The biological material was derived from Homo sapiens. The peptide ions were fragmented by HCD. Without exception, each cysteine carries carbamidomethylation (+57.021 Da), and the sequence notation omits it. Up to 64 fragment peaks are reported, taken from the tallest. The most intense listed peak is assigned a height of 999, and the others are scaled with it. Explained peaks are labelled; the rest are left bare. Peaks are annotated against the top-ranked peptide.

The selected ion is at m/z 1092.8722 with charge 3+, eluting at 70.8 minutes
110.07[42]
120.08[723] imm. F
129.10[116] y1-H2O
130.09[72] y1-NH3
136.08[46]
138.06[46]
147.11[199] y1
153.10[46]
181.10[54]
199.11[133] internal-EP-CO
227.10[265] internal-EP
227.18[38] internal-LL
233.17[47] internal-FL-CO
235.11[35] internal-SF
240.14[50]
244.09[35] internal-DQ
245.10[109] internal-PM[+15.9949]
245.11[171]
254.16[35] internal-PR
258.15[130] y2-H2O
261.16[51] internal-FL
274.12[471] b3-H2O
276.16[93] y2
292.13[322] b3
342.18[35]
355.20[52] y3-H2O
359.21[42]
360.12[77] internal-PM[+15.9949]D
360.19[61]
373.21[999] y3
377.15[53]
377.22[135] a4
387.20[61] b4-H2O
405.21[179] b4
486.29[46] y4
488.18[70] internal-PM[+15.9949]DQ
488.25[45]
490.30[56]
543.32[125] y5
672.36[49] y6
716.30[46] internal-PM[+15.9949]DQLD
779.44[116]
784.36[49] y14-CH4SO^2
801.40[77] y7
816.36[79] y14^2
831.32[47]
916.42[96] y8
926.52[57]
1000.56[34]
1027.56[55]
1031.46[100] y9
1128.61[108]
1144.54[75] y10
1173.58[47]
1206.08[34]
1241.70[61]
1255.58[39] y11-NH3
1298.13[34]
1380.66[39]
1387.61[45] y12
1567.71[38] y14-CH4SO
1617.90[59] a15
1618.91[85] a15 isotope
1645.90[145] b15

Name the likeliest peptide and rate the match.
GSFLLTTFPRPVTVEPM[+15.9949]DQLDDEEGLPEK (almost certain, 99%)

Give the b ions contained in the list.
b3, b4 and b15.